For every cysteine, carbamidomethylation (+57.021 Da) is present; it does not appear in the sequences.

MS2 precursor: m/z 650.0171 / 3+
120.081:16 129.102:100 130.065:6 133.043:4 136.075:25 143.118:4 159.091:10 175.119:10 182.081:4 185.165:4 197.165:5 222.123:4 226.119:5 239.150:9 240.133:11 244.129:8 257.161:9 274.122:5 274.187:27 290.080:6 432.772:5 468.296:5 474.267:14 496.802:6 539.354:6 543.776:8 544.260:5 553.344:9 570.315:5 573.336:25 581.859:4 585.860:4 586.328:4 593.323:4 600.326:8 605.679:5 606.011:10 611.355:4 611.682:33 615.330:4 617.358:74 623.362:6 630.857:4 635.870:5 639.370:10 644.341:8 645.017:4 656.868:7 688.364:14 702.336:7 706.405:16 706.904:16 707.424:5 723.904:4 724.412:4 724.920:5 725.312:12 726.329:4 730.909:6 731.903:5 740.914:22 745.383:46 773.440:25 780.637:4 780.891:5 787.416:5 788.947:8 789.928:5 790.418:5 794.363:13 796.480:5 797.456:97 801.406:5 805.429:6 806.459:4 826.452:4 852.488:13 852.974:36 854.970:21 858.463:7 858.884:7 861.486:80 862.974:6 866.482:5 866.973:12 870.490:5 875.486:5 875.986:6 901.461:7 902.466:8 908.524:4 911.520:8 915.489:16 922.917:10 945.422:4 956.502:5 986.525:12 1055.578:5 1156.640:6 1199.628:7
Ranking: unidentified
Precursor neutral mass: 1947.029 Da

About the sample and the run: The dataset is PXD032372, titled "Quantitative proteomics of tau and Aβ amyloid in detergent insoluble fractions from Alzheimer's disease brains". The sample is from Homo sapiens. The sample: material: frontal cortex; clinical group: Alzheimer's disease. The protein sample was treated with Lys-N for digestion. The instrument was Orbitrap Eclipse, and the fragmentation method was HCD.